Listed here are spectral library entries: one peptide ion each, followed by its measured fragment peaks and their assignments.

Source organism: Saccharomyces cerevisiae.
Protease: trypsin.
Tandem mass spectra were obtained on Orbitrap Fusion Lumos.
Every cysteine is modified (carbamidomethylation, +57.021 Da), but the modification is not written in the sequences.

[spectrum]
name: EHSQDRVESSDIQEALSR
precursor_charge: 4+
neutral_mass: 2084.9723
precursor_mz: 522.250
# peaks
158.092	1 <y1-NH3>
175.119	6 <y1>
178.275	8
187.108	2
201.123	2 <int LS>
215.102	2
221.103	3
223.063	1
239.114	2 <a2>
240.098	2 <int QE-H2O>
241.082	5
242.150	2 <int IQ>
245.124	4 <y2-NH3>
249.098	10 <b2-H2O>
250.082	2
258.108	2 <int QE>
262.151	18 <y2>
267.109	14 <b2>
281.051	2
282.051	1
283.048	3
299.061	5
301.059	8
311.135	2
334.180	2
336.130	3 <b3-H2O>
343.185	10 <y6-H2O++>
352.161	1
354.141	2 <b3>
358.208	2 <y3-NH3>
362.026	1
375.235	23 <y3>
409.183	1
416.189	2
417.034	2
418.034	5
419.141	2 <int ESSD>
421.256	3
446.272	42 <y4>
451.230	2
451.273	2
455.285	2
476.309	2
482.217	8 <b8-H2O++>
491.223	5 <b8++>
494.272	2
504.256	4
505.240	2
506.105	2
516.728	2
525.733	5 <b9-H2O++>
534.739	4 <b9++>
551.239	2
557.304	7 <y5-H2O>
560.244	3
569.249	5 <b10-H2O++>
571.247	6
575.315	69 <y5>
577.839	2
578.255	4 <b10++>
608.753	1
609.249	2
617.757	10
626.763	54 <b11-H2O++>
626.872	4
632.890	2
635.768	100 <b11++>
668.336	6
669.307	3
674.309	3
676.406	6
678.313	4
683.306	5 <b12-H2O++>
685.362	1 <y6-H2O>
686.346	23 <y6-NH3>
691.818	2
692.311	12 <b12++>
700.823	3
701.325	4
703.373	18 <y6>
733.920	7
735.318	1 <b6-H2O>
747.334	1 <b13-H2O++>
747.834	2 <b13-NH3++>
756.339	7 <b13++>
789.337	3
812.354	1 <b14-NH3++>
820.861	3 <b14++>
834.386	3 <b7-H2O>
852.396	2 <b7>
917.396	4
963.426	2 <b8-H2O>
981.437	2 <b8>
986.416	2
1004.427	21
1117.512	2
1245.566	1
1252.517	5 <b11-H2O>
1270.528	17 <b11>
1383.613	2 <b12>
Confidence: 99%

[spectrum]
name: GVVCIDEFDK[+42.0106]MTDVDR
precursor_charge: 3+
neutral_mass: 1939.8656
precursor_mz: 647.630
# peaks
157.097	10 <b2>
157.133	17
175.119	25 <y1>
178.274	17
185.128	13
199.180	6
201.123	3 <int ID-CO>
211.144	4
217.082	4 <int TD>
226.155	5
229.118	4 <int ID>
232.111	4 <int VC-CO>
233.165	3
245.077	7 <int DE>
246.127	18 <int CI-CO>
256.165	8 <b3>
260.106	14 <int VC>
273.192	4
274.122	6 <int CI>
286.140	7 <int DK[+42.0106]>
287.179	3
290.146	9 <y2>
298.212	10
303.148	3 <y5++>
325.187	5
389.149	10 <int CID>
389.214	32 <y3>
416.197	6 <b4>
430.212	3
433.208	7 <int FDK[+42.0106]>
438.271	3
444.716	3 <y7-H2O++>
453.722	4 <y7++>
488.218	5 <int VCID>
489.267	6
498.760	3
504.241	31 <y4>
518.191	5 <int CIDE>
532.272	3
537.314	7
555.302	3
561.278	12
584.768	4 <y9++>
585.372	13
587.278	3 <y5-H2O>
605.289	100 <y5>
620.306	4
644.308	3 <b6>
655.329	5
677.278	3
708.346	15
718.319	11 <y6-H2O>
732.440	4
733.392	3
734.394	7
736.330	72 <y6>
756.378	15
773.351	6 <b7>
780.287	3
819.432	4
821.431	6
876.494	10
881.430	4
882.428	12
883.430	17
888.425	5 <y7-H2O>
894.503	4
896.383	4
903.446	9
905.457	6
906.434	17 <y7>
920.418	4 <b8>
930.514	3
931.515	3
932.517	6
936.458	9
980.542	5
995.514	7
996.513	16
1003.451	6 <y8-H2O>
1019.496	4
1021.462	15 <y8>
1035.445	6 <b9>
1037.506	3
1045.603	5
1052.471	7
1054.614	3
1068.677	6
1108.597	4
1109.599	13
1119.519	4
1150.521	4 <y9-H2O>
1168.530	11 <y9>
1205.551	7 <b10>
1279.564	3 <y10-H2O>
1297.572	4 <y10>
1394.589	5 <y11-H2O>
1395.589	5 <y11-H2O M+1>
1412.599	16 <y11>
1526.688	3
Confidence: 90%

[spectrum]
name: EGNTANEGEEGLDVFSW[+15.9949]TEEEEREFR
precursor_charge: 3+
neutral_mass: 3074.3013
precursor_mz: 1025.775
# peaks
169.061	4 <b2-H2O>
171.076	3
175.119	4 <y1>
178.273	13
178.278	5
187.071	2 <b2>
216.098	4 <int NT>
223.155	5
244.092	3 <int NE>
251.150	4
255.109	5
283.103	9 <b3-H2O>
301.114	7 <b3>
322.187	10 <y2>
338.146	3
339.130	5
340.125	3
356.156	3
366.141	18
384.151	18 <b4-H2O>
402.162	7 <b4>
409.182	3
410.167	7
428.177	3
437.178	10
438.162	2
455.188	11 <b5-H2O>
456.172	3 <b5-NH3>
473.199	4 <b5>
552.204	6
553.189	4
569.231	4 <b6-H2O>
570.215	6 <b6-NH3>
576.804	3
577.306	4
607.331	4 <y4>
612.778	2 <y9++>
663.836	3
681.248	3
682.231	3
698.274	8 <b7-H2O>
699.258	5 <b7-NH3>
713.814	3 <y10++>
716.285	2 <b7>
736.373	2 <y5>
746.370	2
757.331	11 <y11++>
790.425	2
791.427	2
819.403	4
830.865	14 <y12++>
875.946	5
880.399	35 <y13++>
932.488	2
937.912	17 <y14++>
987.534	4
994.455	9 <y7>
997.009	2
1014.432	6
1020.102	5 <parent-NH3+++>
1022.965	42 <y16++>
1061.529	3
1078.481	9 <y17-H2O++>
1082.530	2
1087.487	32 <y17++>
1143.004	4 <y18-H2O++>
1143.504	6 <y18-NH3++>
1152.008	15 <y18++>
1163.005	3
1171.514	3 <y19-H2O++>
1172.013	7 <y19-NH3++>
1180.011	4
1180.518	100 <y19++>
1189.517	3
1211.571	3
1212.574	4
1227.029	2
1236.035	11 <y20-H2O++>
1245.040	39 <y20++>
1250.029	3
1263.548	2
1284.047	2
1284.548	7
1293.054	5 <y21-H2O++>
1293.551	18 <y21-NH3++>
1301.554	3
1302.061	78 <y21++>
1307.549	3
1324.658	3
1325.660	3
1328.573	3 <y22-H2O++>
1329.071	7 <y22-NH3++>
1337.579	37 <y22++>
1343.067	2
1379.595	3 <y23-NH3++>
1388.103	13 <y23++>
1412.698	4
1479.619	3
1496.627	3 <y11-NH3>
1497.633	3 <y11-NH3 M+1>
Confidence: 90%

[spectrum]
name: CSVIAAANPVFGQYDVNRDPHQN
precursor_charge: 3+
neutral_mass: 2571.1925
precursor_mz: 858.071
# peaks
175.119	7
178.274	56
197.128	9 <int PV>
200.139	7
220.075	17 <a2>
230.059	23 <b2-H2O>
235.119	14 <int PH>
243.109	8 <y2-H2O>
244.093	9 <y2-NH3>
248.070	33 <b2>
261.119	10 <y2>
301.133	7
319.143	10 <a3>
321.177	6
329.128	96 <b3-H2O>
331.125	7
347.138	71 <b3>
363.178	10 <int PHQ>
373.154	6
376.150	11
398.178	7 <y3>
400.165	8
432.228	12 <a4>
460.222	18 <b4>
477.222	7 <y4-H2O>
478.204	13 <y4-NH3>
495.231	100 <y4>
503.283	7
513.250	8 <b5-H2O>
539.214	8
567.265	13
585.652	11
629.021	9
648.797	13
659.311	42
661.360	9
678.455	6
712.343	7
721.824	7 <y12++>
758.379	13
762.392	6
795.358	8 <y13++>
806.413	9
819.448	6
822.391	13
827.896	7
830.720	6
836.393	30
851.722	11
852.058	26
871.931	15
873.406	16
877.974	6
880.401	7 <y7>
884.906	8 <y15-NH3++>
885.409	15 <y15-NH3++ M+1>
893.419	63 <y15++>
928.476	6
942.430	8
950.440	31 <y16++>
977.945	8
979.470	8 <y8>
984.484	8
985.959	16 <y17++>
986.459	29 <y17++ M+1>
1013.463	8
1021.478	26 <y18++>
1021.978	56 <y18++ M+1>
1036.467	9
1048.487	11 <y19-NH3++>
1056.995	68 <y19++>
1085.081	8
1093.525	18
1094.498	9 <y9>
1095.492	10 <y9 M+1>
1105.024	9 <y20-NH3++>
1113.537	22 <y20++>
1114.038	38 <y20++ M+1>
1133.521	23
1163.073	12 <y21++>
1180.563	9
1257.562	14 <y10>
1267.590	14
1276.707	14
1291.605	28
1292.608	29
1296.587	13
1385.619	7 <y11>
1405.647	7
1406.654	10
1425.610	6 <y12-NH3>
1439.770	11
1442.640	28 <y12>
1476.684	16
1547.724	21
1572.688	7 <y13-NH3>
1589.709	19 <y13>
1618.759	27
1731.843	16
1785.832	16 <y15>
Confidence: 99%

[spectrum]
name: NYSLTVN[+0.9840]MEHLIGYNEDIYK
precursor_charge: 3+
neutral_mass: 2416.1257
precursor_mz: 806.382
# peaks
173.128	15 <int SL-CO>
175.119	5
178.271	3
178.276	19
191.081	4
201.123	9 <int SL>
205.097	3
215.139	4 <int LT>
216.098	9 <int NE-CO>
223.108	3 <int YS-CO>
233.092	15 <int YS-H2O>
244.093	3 <int NE>
250.119	100 <a2>
251.103	3 <int YS>
251.150	3 <int HL>
261.087	12 <b2-NH3>
267.109	4 <int EH>
278.113	37 <b2>
284.160	9 <int SLT-H2O>
289.162	4
292.166	3 <y2-H2O>
302.171	11 <int SLT>
310.176	27 <y2>
316.150	3 <int TVN[+0.9840]>
330.108	5
346.176	3
347.135	26 <b3-H2O>
348.119	7 <b3-NH3>
359.120	5 <int NED>
363.167	6
365.146	13 <b3>
380.193	3 <int EHL>
383.229	3
398.149	3 <int MEH>
423.260	12 <y3>
460.219	3 <b4-H2O>
473.282	3
485.182	3
511.234	3 <int MEHL>
513.176	7 <int N[+0.9840]MEH>
538.287	7 <y4>
547.299	6
579.205	5
601.342	5
612.245	3
626.260	11
646.367	11
667.330	5 <y5>
682.846	5 <y11++>
683.347	6 <y11++ M+1>
685.298	3
692.289	7
712.375	3
725.329	4
730.384	3
739.344	6
745.436	7
747.368	3 <y12++>
758.339	3
781.372	10 <y6>
812.887	11 <y13++>
826.376	8
827.404	3
838.414	3
844.426	6
861.889	3 <y14-NH3++>
870.401	25 <y14++>
904.488	3
908.499	14
913.409	6
919.935	17 <y15++>
939.460	6
942.432	3
944.436	8 <y7>
970.459	22 <y16++>
970.541	6
987.562	12
1001.457	52 <y8>
1026.493	8
1027.001	12 <y17++>
1027.586	4
1052.544	3
1061.511	6 <y18-H2O++>
1070.517	34 <y18++>
1101.118	3
1114.541	44 <y9>
1139.576	9
1157.042	3
1202.516	4
1227.625	20 <y10>
1317.541	9
1364.683	13 <y11>
1416.606	3
1430.628	3
1493.726	7 <y12>
1517.659	5
1624.766	4 <y13>
1630.744	4
1717.774	7
1739.794	12 <y14>
Confidence: 99%